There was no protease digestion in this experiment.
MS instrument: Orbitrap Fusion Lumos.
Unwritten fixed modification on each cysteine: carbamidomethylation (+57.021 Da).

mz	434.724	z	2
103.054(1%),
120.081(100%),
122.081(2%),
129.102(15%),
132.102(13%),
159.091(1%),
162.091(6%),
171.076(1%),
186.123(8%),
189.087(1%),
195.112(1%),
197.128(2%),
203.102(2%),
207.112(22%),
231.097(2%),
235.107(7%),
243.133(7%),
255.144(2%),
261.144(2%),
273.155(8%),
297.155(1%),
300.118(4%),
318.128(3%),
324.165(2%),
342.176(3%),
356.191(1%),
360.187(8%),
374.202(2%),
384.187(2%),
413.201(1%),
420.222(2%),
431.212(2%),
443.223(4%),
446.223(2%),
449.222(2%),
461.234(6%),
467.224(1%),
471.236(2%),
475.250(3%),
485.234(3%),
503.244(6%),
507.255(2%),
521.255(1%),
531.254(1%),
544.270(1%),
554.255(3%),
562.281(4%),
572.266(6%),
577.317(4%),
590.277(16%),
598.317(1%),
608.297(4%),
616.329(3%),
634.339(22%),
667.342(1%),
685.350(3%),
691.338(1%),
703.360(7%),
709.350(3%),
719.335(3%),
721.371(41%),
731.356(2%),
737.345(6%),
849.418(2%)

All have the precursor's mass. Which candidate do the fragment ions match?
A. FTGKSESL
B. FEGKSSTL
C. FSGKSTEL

C, namely FSGKSTEL. Number of matched b and y ions: 4 for A, 3 for B and 11 for C.

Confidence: 99%
Fragment annotation: 120.081 [imm(F)], 132.102 [y1], 171.076 [int. ST-18], 186.123 [int. GK], 189.087 [int. ST], 203.102 [int. TE-28], 207.112 [a2], 231.097 [int. TE], 235.107 [b2], 243.133 [y2-18], 255.144 [int. SGK-18], 261.144 [y2], 273.155 [int. SGK], 300.118 [int. STE-18], 318.128 [int. STE], 360.187 [int. SGKS], 374.202 [int. GKST], 420.222 [b4], 431.212 [y4-18], 446.223 [int. KSTE], 449.222 [y4], 507.255 [b5], 577.317 [y5], 608.297 [b6], 616.329 [y6-18], 634.339 [y6], 703.360 [y7-18], 709.350 [a7], 719.335 [b7-18], 721.371 [y7], 737.345 [b7]